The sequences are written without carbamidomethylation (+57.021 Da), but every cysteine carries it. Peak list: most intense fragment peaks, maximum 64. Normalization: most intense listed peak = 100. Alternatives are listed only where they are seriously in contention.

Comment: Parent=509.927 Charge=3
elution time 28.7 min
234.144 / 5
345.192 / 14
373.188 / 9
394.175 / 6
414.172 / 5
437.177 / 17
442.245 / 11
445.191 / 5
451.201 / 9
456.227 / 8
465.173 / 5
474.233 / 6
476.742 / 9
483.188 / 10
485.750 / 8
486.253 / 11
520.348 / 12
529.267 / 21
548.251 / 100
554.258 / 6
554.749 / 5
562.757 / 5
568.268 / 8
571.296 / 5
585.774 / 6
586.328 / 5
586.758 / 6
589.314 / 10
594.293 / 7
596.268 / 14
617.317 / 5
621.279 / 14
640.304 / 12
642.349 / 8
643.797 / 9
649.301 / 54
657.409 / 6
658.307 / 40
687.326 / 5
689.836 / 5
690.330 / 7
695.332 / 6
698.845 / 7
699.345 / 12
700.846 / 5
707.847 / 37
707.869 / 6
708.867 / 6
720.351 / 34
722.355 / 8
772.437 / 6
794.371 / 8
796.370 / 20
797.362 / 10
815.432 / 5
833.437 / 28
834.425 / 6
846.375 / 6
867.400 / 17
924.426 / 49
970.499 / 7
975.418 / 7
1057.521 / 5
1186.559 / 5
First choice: IVEESHLMFTGHK
Assignment confidence: near certain, 99%
Modified residues: none | Molecular formula: C68H106N18O20S | Calculated mass: 1526.7551 Da | Share of listed intensity explained: 37% | Precursor neutral mass: 1526.759 Da
Annotation: 442.25 (y4) | 589.31 (y5) | 720.35 (y6) | 833.44 (y7) | 970.50 (y8) | 485.75 (y8^2+) | 1057.52 (y9) | 529.27 (y9^2+) | 1186.56 (y10) | 658.31 (y11^2+) | 707.85 (y12^2+) | 695.33 (b6) | 594.29 (b10^2+) | 571.30 (y5-18) | 815.43 (y7-18) | 476.74 (y8-18^2+) | 649.30 (y11-18^2+) | 698.85 (y12-18^2+) | 445.19 (internal-VEES)

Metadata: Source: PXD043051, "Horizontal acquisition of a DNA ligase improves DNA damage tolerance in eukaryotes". organism=Adineta vaga. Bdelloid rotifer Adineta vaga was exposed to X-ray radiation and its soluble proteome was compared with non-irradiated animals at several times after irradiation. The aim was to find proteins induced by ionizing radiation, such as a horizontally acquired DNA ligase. The sample: material: whole animal soluble protein extract. The digest was prepared with trypsin. Instrument of acquisition: timsTOF Pro.